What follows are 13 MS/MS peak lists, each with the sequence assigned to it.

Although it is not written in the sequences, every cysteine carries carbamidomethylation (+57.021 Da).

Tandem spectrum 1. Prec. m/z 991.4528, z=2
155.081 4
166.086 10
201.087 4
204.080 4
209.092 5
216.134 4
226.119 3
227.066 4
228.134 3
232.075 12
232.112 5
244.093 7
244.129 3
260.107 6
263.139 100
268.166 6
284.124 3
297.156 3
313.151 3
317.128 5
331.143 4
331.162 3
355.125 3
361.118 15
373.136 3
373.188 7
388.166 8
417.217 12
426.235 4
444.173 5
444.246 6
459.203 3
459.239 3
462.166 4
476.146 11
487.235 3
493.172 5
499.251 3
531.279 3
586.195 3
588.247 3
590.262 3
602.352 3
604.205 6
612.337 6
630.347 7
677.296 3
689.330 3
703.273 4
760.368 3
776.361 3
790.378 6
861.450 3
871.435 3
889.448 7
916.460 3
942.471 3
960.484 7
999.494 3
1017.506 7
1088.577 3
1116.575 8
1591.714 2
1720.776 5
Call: ISKDSVCVAGVCAEDQPF (99%)
Formula: C83H132N22O30S2; Error: -0.5 ppm; Species: Caenorhabditis elegans
Annotated peaks:
* 166.086 = y1
* 263.139 = y2
* 444.246 = b4
* 531.279 = b5
* 630.347 = b6
* 790.378 = b7
* 889.448 = b8
* 960.484 = b9
* 1017.506 = b10
* 1116.575 = b11
* 1591.714 = b15
* 373.188 = y3-H2O
* 426.235 = b4-H2O
* 612.337 = b6-H2O
* 871.435 = b8-H2O
* 942.471 = b9-H2O
* 999.494 = b10-H2O
* 602.352 = a6
* 861.450 = a8
* 1088.577 = a11
* 201.087 = internal-AE
* 204.080 = internal-CA-CO
* 216.134 = internal-SK
* 226.119 = internal-QP
* 228.134 = internal-VAG
* 232.075 = internal-CA
* 232.112 = internal-VC-CO
* 244.093 = internal-DQ
* 244.129 = internal-KD
* 260.107 = internal-VC
* 313.151 = internal-SKD-H2O
* 317.128 = internal-GVC
* 331.143 = internal-CVA
* 331.162 = internal-SKD
* 355.125 = internal-EDQ-H2O
* 361.118 = internal-CAE
* 373.136 = internal-EDQ
* 388.166 = internal-CVAG
* 444.173 = internal-AEDQ
* 462.166 = internal-DSVC
* 476.146 = internal-CAED

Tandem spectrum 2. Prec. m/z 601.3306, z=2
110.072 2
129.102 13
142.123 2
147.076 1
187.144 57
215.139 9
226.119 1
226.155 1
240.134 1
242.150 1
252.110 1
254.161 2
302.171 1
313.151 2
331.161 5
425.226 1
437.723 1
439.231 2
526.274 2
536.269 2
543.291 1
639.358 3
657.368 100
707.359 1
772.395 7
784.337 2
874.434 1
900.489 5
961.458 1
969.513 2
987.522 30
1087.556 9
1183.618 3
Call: TISKDPRGNTL (99%)
Formula: C50H88N16O18; Error: +0.3 ppm; Species: Caenorhabditis elegans
Annotated peaks:
* 657.368 = y6
* 772.395 = y7
* 900.489 = y8
* 987.522 = y9
* 215.139 = b2
* 302.171 = b3
* 969.513 = b9
* 543.291 = y5-NH3
* 639.358 = y6-H2O
* 187.144 = a2
* 254.161 = internal-PR
* 313.151 = internal-SKD-H2O
* 331.161 = internal-SKD
* 425.226 = internal-PRGN
* 526.274 = internal-PRGNT

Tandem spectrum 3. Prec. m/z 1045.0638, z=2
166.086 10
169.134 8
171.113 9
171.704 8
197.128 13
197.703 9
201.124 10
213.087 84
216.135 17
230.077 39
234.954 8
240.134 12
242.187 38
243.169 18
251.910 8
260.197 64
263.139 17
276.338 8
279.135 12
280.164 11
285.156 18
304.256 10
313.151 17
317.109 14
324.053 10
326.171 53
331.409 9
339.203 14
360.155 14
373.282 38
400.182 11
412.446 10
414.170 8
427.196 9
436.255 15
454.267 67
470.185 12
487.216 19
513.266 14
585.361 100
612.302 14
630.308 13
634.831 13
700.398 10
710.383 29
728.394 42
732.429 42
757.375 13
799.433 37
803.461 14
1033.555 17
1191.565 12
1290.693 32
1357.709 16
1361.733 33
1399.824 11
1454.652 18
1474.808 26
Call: GINDSKLAGSLTEAFPDLKL (99%)
Formula: C93H153N23O31; Error: +1.3 ppm; Species: Caenorhabditis elegans
Annotated peaks:
* 260.197 = y2
* 373.282 = y3
* 585.361 = y5
* 732.429 = y6
* 803.461 = y7
* 1033.555 = y9
* 1290.693 = y12
* 1361.733 = y13
* 1474.808 = y14
* 171.113 = b2
* 285.156 = b3
* 400.182 = b4
* 487.216 = b5
* 728.394 = b7
* 799.433 = b8
* 242.187 = y2-H2O
* 243.169 = y2-NH3
* 470.185 = b5-NH3
* 710.383 = b7-H2O
* 634.831 = b13-H2O 2+
* 700.398 = a7
* 201.124 = internal-SL
* 213.087 = internal-PD
* 216.135 = internal-SK
* 230.077 = internal-ND
* 317.109 = internal-NDS
* 326.171 = internal-PDL
* 360.155 = internal-FPD
* 454.267 = internal-PDLK

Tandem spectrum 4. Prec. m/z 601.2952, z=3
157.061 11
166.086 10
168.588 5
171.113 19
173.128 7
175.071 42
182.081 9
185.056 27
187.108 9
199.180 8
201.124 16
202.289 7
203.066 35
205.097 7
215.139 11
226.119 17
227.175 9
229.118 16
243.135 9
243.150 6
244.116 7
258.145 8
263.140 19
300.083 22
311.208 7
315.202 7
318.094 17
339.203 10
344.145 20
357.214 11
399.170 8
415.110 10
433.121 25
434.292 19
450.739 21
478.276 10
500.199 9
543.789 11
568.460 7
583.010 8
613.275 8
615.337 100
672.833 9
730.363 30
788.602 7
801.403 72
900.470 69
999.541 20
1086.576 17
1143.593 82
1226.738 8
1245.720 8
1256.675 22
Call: DSDDLLGSVVADHRGVF (99%)
Formula: C77H120N22O28; Error: -0.3 ppm; Species: Caenorhabditis elegans
Annotated peaks:
* 166.086 = y1
* 478.276 = y4
* 615.337 = y5
* 730.363 = y6
* 801.403 = y7
* 900.470 = y8
* 450.739 = y8 2+
* 999.541 = y9
* 1086.576 = y10
* 543.789 = y10 2+
* 1143.593 = y11
* 1256.675 = y12
* 203.066 = b2
* 318.094 = b3
* 433.121 = b4
* 185.056 = b2-H2O
* 300.083 = b3-H2O
* 415.110 = b4-H2O
* 175.071 = a2
* 171.113 = internal-LG
* 187.108 = internal-SV
* 199.180 = internal-LL-CO
* 201.124 = internal-DL-CO
* 227.175 = internal-LL
* 229.118 = internal-DL
* 258.145 = internal-LGS
* 344.145 = internal-DDL
* 357.214 = internal-LGSV

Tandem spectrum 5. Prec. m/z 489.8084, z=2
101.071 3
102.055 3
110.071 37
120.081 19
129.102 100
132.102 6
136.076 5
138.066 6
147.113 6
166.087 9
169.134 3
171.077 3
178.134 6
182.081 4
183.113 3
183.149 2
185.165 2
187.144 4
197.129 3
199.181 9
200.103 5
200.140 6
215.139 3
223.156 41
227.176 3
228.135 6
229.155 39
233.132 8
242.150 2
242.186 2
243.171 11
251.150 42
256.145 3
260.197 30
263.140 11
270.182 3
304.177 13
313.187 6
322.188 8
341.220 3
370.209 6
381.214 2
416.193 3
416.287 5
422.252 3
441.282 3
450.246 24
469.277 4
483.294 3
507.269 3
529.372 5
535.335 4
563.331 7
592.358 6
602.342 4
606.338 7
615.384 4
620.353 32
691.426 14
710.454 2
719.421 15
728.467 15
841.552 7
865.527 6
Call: HLAQLGVKL (99%)
Formula: C45H79N13O11; Error: +0.0 ppm; Species: Caenorhabditis elegans
Annotated peaks:
* 132.102 = y1
* 260.197 = y2
* 416.287 = y4
* 529.372 = y5
* 728.467 = y7
* 841.552 = y8
* 251.150 = b2
* 322.188 = b3
* 450.246 = b4
* 563.331 = b5
* 620.353 = b6
* 719.421 = b7
* 242.186 = y2-H2O
* 243.171 = y2-NH3
* 304.177 = b3-H2O
* 602.342 = b6-H2O
* 223.156 = a2
* 422.252 = a4
* 535.335 = a5
* 592.358 = a6
* 691.426 = a7
* 200.103 = internal-AQ
* 242.150 = internal-QL
* 270.182 = internal-LGV
* 313.187 = internal-LAQ
* 370.209 = internal-AQLG
* 101.071 = imm Q
* 110.071 = imm H

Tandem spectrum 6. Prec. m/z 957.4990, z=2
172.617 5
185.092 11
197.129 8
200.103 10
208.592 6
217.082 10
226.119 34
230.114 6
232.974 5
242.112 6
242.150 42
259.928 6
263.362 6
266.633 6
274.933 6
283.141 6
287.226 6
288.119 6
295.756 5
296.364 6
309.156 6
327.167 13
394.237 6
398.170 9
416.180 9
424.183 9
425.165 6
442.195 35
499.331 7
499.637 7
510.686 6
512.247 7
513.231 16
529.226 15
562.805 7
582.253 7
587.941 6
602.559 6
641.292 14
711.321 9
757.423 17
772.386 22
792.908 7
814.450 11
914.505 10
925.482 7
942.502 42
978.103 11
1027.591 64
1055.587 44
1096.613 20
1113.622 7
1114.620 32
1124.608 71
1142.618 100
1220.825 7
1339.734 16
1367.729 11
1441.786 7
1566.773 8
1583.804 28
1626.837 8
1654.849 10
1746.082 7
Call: KTIREEGQISPQTDAQL (99%)
Formula: C80H136N24O30; Error: -1.0 ppm; Species: Caenorhabditis elegans
Annotated peaks:
* 772.386 = y7
* 499.331 = b4
* 757.423 = b6
* 814.450 = b7
* 942.502 = b8
* 1055.587 = b9
* 1142.618 = b10
* 1367.729 = b12
* 1583.804 = b14
* 1654.849 = b15
* 242.150 = y2-H2O
* 925.482 = b8-NH3
* 1124.608 = b10-H2O
* 562.805 = b10-H2O 2+
* 1566.773 = b14-NH3
* 914.505 = a8
* 1027.591 = a9
* 1114.620 = a10
* 1339.734 = a12
* 288.119 = internal-TDA
* 309.156 = internal-PQT-H2O
* 327.167 = internal-PQT
* 416.180 = internal-QTDA
* 442.195 = internal-PQTD
* 513.231 = internal-PQTDA
* 641.292 = internal-PQTDAQ

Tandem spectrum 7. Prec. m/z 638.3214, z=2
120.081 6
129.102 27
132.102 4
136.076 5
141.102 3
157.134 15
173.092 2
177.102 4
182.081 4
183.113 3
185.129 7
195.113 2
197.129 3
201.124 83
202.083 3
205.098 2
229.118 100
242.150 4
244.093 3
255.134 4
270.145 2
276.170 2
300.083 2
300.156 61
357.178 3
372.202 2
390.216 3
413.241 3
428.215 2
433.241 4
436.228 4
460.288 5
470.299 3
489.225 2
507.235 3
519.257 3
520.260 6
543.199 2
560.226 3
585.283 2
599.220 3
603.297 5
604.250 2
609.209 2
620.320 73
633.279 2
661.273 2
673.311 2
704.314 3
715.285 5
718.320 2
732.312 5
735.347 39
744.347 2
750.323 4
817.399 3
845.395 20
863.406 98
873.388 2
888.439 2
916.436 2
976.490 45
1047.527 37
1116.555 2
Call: DLAIQDCRTAL (99%)
Formula: C52H90N16O19S; Error: -0.5 ppm; Species: Caenorhabditis elegans
Annotated peaks:
* 132.102 = y1
* 460.288 = y4
* 620.320 = y5
* 735.347 = y6
* 863.406 = y7
* 976.490 = y8
* 1047.527 = y9
* 229.118 = b2
* 300.156 = b3
* 413.241 = b4
* 185.129 = y2-H2O
* 603.297 = y5-NH3
* 718.320 = y6-NH3
* 845.395 = y7-H2O
* 201.124 = a2
* 173.092 = internal-TA
* 242.150 = internal-IQ
* 244.093 = internal-QD
* 357.178 = internal-IQD
* 428.215 = internal-AIQD
* 489.225 = internal-CRTA
* 560.226 = internal-QDCR

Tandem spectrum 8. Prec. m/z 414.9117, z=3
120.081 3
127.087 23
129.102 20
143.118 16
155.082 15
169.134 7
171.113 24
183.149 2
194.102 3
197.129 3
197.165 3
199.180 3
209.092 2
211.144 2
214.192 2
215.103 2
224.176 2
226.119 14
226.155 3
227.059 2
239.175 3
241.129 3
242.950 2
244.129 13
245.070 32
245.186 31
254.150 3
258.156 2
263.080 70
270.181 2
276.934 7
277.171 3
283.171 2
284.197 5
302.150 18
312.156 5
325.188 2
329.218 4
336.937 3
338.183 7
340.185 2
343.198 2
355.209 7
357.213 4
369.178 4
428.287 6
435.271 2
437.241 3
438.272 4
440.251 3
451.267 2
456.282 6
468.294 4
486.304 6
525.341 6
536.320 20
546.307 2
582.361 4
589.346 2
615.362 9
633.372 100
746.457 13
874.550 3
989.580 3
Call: GPVDKLPTRLF (99%)
Formula: C58H95N15O15; Error: +0.1 ppm; Species: Caenorhabditis elegans
Annotated peaks:
* 435.271 = y3
* 536.320 = y4
* 633.372 = y5
* 746.457 = y6
* 874.550 = y7
* 989.580 = y8
* 155.082 = b2
* 254.150 = b3
* 369.178 = b4
* 615.362 = y5-H2O
* 127.087 = a2
* 226.155 = a3
* 312.156 = internal-PVD
* 343.198 = internal-VDK
* 355.209 = internal-PTR
* 357.213 = internal-DKL
* 440.251 = internal-PVDK
* 456.282 = internal-VDKL
* 468.294 = internal-LPTR
* 120.081 = imm F

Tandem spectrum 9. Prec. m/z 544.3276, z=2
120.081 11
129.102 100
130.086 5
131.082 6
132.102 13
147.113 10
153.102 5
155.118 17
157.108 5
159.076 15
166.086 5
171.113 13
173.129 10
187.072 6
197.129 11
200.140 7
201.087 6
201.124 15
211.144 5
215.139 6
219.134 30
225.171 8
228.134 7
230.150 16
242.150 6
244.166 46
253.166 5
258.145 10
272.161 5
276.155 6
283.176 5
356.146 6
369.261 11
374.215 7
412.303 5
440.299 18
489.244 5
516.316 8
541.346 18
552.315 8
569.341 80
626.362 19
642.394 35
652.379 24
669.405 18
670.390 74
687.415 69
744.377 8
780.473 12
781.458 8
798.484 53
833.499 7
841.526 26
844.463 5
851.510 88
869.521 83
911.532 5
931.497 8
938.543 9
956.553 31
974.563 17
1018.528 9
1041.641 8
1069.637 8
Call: RLVAETKASL (99%)
Formula: C47H86N14O15; Error: +0.9 ppm; Species: Caenorhabditis elegans
Annotated peaks:
* 132.102 = y1
* 219.134 = y2
* 369.261 = b3
* 440.299 = b4
* 569.341 = b5
* 670.390 = b6
* 798.484 = b7
* 869.521 = b8
* 956.553 = b9
* 201.124 = y2-H2O
* 272.161 = y3-H2O
* 253.166 = b2-NH3
* 552.315 = b5-NH3
* 652.379 = b6-H2O
* 780.473 = b7-H2O
* 781.458 = b7-NH3
* 851.510 = b8-H2O
* 938.543 = b9-H2O
* 412.303 = a4
* 541.346 = a5
* 642.394 = a6
* 841.526 = a8
* 131.082 = internal-AS-CO
* 159.076 = internal-AS
* 171.113 = internal-VA
* 200.140 = internal-KA
* 201.087 = internal-AE
* 230.150 = internal-TK

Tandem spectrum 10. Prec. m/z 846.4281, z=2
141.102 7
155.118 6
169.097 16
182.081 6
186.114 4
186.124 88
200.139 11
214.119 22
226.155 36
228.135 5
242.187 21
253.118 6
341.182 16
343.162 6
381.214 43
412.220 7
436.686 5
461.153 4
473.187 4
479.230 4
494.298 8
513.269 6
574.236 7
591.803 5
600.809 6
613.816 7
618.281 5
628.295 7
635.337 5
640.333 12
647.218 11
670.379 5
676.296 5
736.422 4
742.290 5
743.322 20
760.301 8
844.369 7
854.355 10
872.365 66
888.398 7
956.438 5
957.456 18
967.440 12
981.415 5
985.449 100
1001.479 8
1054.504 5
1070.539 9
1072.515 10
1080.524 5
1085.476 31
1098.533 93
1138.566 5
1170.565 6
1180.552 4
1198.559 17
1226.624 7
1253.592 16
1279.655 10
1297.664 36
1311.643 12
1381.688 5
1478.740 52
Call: NVPKDATDDEIIKAY (99%)
Formula: C74H118N18O27; Error: +0.2 ppm; Species: Caenorhabditis elegans
Annotated peaks:
* 182.081 = y1
* 253.118 = y2
* 381.214 = y3
* 494.298 = y4
* 736.422 = y6
* 1138.566 = y10
* 1253.592 = y11
* 1381.688 = y12
* 1478.740 = y13
* 214.119 = b2
* 956.438 = b9
* 1085.476 = b10
* 1198.559 = b11
* 1311.643 = b12
* 1180.552 = b11-H2O
* 186.124 = a2
* 1170.565 = a11
* 341.182 = internal-PKD
* 412.220 = internal-PKDA
* 461.153 = internal-TDDE
* 473.187 = internal-DDEI
* 513.269 = internal-PKDAT
* 628.295 = internal-PKDATD

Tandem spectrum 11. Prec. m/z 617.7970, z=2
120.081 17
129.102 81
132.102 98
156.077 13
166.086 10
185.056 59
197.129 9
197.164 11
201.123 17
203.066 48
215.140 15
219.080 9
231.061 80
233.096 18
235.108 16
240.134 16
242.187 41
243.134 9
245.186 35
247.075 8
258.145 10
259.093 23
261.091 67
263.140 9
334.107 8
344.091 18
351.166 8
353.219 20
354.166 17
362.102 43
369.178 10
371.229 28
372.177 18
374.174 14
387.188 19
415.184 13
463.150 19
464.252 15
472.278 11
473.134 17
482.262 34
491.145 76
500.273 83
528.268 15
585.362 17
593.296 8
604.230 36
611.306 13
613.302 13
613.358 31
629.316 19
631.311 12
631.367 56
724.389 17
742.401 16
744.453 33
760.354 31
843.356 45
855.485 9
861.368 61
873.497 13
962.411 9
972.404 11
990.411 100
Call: DDMELKEELL (99%)
Formula: C52H87N11O21S; Error: -0.3 ppm
Annotated peaks:
* 132.102 = y1
* 245.186 = y2
* 631.367 = y5
* 744.453 = y6
* 873.497 = y7
* 231.061 = b2
* 362.102 = b3
* 491.145 = b4
* 604.230 = b5
* 861.368 = b7
* 990.411 = b8
* 613.358 = y5-H2O
* 855.485 = y7-H2O
* 344.091 = b3-H2O
* 473.134 = b4-H2O
* 843.356 = b7-H2O
* 972.404 = b8-H2O
* 203.066 = a2
* 334.107 = a3
* 463.150 = a4
* 962.411 = a8
* 215.140 = internal-EL-CO
* 219.080 = internal-DM-CO
* 233.096 = internal-ME-CO
* 240.134 = internal-KE-H2O
* 242.187 = internal-LK
* 243.134 = internal-EL
* 247.075 = internal-DM
* 258.145 = internal-KE
* 259.093 = internal-EE
* 261.091 = internal-ME
* 353.219 = internal-ELK-H2O
* 354.166 = internal-EEL-H2O
* 369.178 = internal-KEE-H2O
* 371.229 = internal-ELK
* 372.177 = internal-EEL
* 374.174 = internal-MEL
* 387.188 = internal-KEE
* 500.273 = internal-ELKE

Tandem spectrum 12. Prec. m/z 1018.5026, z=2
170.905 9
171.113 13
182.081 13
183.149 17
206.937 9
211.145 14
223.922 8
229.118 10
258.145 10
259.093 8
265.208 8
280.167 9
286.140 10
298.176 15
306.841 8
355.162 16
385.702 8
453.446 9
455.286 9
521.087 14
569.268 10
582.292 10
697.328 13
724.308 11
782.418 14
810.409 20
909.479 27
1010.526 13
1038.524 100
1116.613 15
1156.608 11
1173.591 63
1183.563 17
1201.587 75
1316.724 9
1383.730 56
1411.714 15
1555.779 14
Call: EGRPEQIVEYPISGIDAY (99%)
Formula: C91H138N22O31; Error: +0.4 ppm; Species: Caenorhabditis elegans
Annotated peaks:
* 182.081 = y1
* 569.268 = b5
* 697.328 = b6
* 810.409 = b7
* 909.479 = b8
* 1038.524 = b9
* 1201.587 = b10
* 1411.714 = b12
* 1555.779 = b14
* 782.418 = a7
* 1010.526 = a9
* 1173.591 = a10
* 1383.730 = a12
* 171.113 = internal-GI
* 183.149 = internal-PI-CO
* 211.145 = internal-PI
* 229.118 = internal-VE
* 258.145 = internal-ISG
* 280.167 = internal-PIS-H2O
* 286.140 = internal-GID
* 298.176 = internal-PIS
* 355.162 = internal-PEQ

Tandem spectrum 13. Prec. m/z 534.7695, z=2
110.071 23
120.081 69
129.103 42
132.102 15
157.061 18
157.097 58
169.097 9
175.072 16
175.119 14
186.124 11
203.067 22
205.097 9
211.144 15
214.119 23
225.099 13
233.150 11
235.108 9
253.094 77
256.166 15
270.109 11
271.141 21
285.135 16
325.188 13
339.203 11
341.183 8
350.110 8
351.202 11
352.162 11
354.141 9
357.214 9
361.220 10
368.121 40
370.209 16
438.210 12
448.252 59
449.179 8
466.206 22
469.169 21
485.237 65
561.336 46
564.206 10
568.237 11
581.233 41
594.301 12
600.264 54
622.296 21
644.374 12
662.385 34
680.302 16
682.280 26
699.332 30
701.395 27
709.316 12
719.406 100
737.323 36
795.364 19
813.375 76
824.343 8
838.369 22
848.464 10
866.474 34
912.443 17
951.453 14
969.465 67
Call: VGVNVDHDTL (99%)
Formula: C45H73N13O17; Error: -0.3 ppm; Species: Caenorhabditis elegans
Annotated peaks:
* 132.102 = y1
* 233.150 = y2
* 485.237 = y4
* 600.264 = y5
* 699.332 = y6
* 813.375 = y7
* 912.443 = y8
* 969.465 = y9
* 157.097 = b2
* 256.166 = b3
* 370.209 = b4
* 795.364 = y7-H2O
* 951.453 = y9-H2O
* 129.103 = a2
* 271.141 = internal-GVN
* 352.162 = internal-VDH
* 354.141 = internal-HDT
* 368.121 = internal-DHD
* 466.206 = internal-NVDH
* 469.169 = internal-DHDT
* 110.071 = imm H

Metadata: The biological material was derived from Caenorhabditis elegans. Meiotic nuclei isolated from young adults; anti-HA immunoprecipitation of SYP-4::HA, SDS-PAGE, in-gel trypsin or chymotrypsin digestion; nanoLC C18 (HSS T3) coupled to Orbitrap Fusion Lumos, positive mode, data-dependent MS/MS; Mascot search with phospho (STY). Proteolysis: chymotrypsin.